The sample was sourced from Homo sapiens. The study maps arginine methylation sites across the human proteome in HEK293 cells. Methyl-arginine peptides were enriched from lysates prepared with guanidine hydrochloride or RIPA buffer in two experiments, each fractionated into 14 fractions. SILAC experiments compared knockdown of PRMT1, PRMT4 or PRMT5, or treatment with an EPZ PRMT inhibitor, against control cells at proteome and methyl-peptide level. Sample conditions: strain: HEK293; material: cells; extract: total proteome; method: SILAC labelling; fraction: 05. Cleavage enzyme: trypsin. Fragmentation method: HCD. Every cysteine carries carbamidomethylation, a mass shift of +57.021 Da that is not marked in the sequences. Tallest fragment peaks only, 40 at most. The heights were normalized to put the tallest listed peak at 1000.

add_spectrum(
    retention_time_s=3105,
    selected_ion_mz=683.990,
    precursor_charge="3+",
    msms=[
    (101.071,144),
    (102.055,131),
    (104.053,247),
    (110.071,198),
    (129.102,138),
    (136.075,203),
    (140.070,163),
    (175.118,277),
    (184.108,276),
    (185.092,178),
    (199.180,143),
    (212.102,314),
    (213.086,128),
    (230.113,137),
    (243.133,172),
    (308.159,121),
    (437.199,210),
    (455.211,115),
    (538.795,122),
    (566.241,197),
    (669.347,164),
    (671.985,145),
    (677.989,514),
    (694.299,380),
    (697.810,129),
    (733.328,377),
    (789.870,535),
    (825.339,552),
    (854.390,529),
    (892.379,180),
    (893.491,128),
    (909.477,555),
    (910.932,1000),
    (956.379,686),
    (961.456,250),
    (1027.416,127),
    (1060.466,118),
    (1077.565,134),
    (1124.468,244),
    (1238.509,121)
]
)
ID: QTLELARNPAMMQEMMR, 60%; QTLEIARNPAMMQEMMR, 25%
Fragment ions for the leading candidate:
175.118: y1
437.199: y3
566.241: y4
694.299: y5
825.339: y6
956.379: y7
1027.416: y8
1124.468: y9
1238.509: y10
697.810: y11++
733.328: y12++
789.870: y13++
854.390: y14++
910.932: y15++
961.456: y16++
230.113: b2
212.102: b2-H2O
213.086: b2-NH3
455.211: b4-NH3
909.477: b8-NH3
1077.565: b10-NH3
538.795: b10-H2O++
101.071: a1
677.989: precursor-H2O+++
243.133: LE internal
102.055: E immonium
104.053: M immonium